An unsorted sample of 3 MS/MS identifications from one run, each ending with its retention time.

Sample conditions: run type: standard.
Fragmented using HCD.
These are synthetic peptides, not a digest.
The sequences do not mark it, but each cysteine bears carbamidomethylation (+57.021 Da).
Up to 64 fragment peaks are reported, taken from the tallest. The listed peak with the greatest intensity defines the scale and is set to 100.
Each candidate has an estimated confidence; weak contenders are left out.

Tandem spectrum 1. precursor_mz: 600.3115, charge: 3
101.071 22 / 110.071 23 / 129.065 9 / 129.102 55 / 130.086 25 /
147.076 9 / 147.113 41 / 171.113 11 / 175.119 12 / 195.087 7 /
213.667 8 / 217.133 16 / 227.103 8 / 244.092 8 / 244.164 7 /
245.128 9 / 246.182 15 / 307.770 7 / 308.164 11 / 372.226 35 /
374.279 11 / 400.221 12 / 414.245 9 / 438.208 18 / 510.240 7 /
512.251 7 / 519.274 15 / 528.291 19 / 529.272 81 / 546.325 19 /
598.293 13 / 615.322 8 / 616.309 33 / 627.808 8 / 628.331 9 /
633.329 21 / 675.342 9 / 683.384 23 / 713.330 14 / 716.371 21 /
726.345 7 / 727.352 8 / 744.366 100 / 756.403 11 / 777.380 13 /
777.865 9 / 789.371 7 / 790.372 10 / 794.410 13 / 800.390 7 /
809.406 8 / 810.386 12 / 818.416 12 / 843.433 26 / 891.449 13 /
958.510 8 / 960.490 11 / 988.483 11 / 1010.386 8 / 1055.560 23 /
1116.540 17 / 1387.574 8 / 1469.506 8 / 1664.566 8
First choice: RVSADSQPFQHGDKVK
Estimated confidence: 0.99
Fragment ions:
  101.071 Q immonium
  110.071 H immonium
  129.102 y1-H2O
  130.086 y1-NH3
  147.113 y1
  195.087 int(HG)
  217.133 int(PF-CO)
  245.128 int(PF)
  246.182 y2
  374.279 y3
  400.221 int(GDKV)
  414.245 b4
  438.208 int(HGDK)
  512.251 b5-NH3
  519.274 y9-H2O++
  528.291 y9++
  529.272 b5
  546.325 y5
  598.293 b6-H2O
  616.309 b6
  683.384 y6
  713.330 b13++
  716.371 a7
  726.345 b7-H2O
  744.366 b7
  777.380 b14++
  794.410 y7-NH3
  958.510 y8
  960.490 a9
  988.483 b9
  1055.560 y9
  1116.540 b10
Recorded at 16.0 min

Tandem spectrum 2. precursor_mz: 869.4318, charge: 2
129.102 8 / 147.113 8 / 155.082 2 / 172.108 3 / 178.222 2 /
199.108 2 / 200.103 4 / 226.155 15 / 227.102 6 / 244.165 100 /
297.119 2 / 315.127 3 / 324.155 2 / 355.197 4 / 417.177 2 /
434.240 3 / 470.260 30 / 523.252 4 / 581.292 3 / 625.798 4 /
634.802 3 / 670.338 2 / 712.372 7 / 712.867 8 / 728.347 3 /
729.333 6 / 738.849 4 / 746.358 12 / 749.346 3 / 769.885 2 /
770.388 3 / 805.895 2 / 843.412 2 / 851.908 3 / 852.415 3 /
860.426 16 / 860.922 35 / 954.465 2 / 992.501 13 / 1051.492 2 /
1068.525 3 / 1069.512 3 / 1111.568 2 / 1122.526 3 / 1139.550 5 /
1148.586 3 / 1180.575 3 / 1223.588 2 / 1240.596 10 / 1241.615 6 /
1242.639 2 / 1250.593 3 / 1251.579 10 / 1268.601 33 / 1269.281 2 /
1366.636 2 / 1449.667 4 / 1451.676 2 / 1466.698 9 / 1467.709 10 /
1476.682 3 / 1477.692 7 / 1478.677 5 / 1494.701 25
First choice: QADFQRPPGAAEPEPK
Estimated confidence: 0.99
Fragment ions:
  129.102 y1-H2O
  147.113 y1
  155.082 int(PG)
  172.108 a2
  199.108 int(EP-CO)
  200.103 b2
  226.155 y2-H2O
  227.102 int(EP)
  244.165 y2
  297.119 b3-H2O
  315.127 b3
  324.155 int(PEP)
  355.197 y3-H2O
  470.260 y4
  523.252 int(PPGAAE)
  581.292 y5-H2O
  625.798 b12-H2O++
  634.802 b12++
  670.338 y6
  712.372 y13++
  712.867 y13++ 13C
  728.347 b6-H2O
  729.333 b6-NH3
  738.849 b14-H2O++
  746.358 b6
  769.885 y14++
  770.388 y14++ 13C
  843.412 b7
  860.426 precursor-H2O++
  860.922 precursor-NH3++
  992.501 y10
  1051.492 b10-NH3
  1068.525 b10
  1111.568 a11
  1122.526 b11-NH3
  1139.550 b11
  1148.586 y11
  1250.593 b12-H2O
  1251.579 b12-NH3
  1268.601 b12
  1466.698 a14
  1467.709 a14 13C
  1476.682 b14-H2O
  1477.692 b14-NH3
  1494.701 b14
Recorded at 22.1 min

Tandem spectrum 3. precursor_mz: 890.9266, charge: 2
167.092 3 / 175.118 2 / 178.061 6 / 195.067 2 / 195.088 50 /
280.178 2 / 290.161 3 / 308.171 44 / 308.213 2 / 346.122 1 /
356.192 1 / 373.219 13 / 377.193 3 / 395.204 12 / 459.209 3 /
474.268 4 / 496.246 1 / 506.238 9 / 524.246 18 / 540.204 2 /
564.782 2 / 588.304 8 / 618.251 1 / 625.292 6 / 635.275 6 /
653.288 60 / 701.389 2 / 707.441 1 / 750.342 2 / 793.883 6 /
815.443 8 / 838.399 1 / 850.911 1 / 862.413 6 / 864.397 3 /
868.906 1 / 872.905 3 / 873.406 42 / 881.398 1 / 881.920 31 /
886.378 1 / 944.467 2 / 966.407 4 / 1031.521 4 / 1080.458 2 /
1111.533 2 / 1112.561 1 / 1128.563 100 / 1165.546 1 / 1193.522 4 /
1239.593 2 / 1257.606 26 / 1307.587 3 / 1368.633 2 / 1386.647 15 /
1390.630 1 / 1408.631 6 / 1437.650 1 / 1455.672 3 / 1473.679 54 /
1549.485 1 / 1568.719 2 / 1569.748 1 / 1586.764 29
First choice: GHLSEEPSENINTPTR
Estimated confidence: 0.99
Fragment ions:
  167.092 a2
  175.118 y1
  195.088 b2
  280.178 a3
  290.161 b3-H2O
  308.171 b3
  346.122 int(SEE)
  356.192 y3-NH3
  373.219 y3
  377.193 b4-H2O
  395.204 b4
  459.209 int(LSEE)
  474.268 y4
  506.238 b5-H2O
  524.246 b5
  564.782 y10++
  588.304 y5
  625.292 a6
  635.275 b6-H2O
  653.288 b6
  701.389 y6
  750.342 b7
  793.883 y14++
  815.443 y7
  862.413 y15++
  881.920 precursor-H2O++
  966.407 b9
  1031.521 y9
  1080.458 b10
  1111.533 y10-NH3
  1128.563 y10
  1239.593 y11-H2O
  1257.606 y11
  1307.587 b12
  1368.633 y12-H2O
  1386.647 y12
  1390.630 b13-H2O
  1408.631 b13
  1455.672 y13-H2O
  1473.679 y13
  1569.748 y14-NH3
  1586.764 y14
Recorded at 22.3 min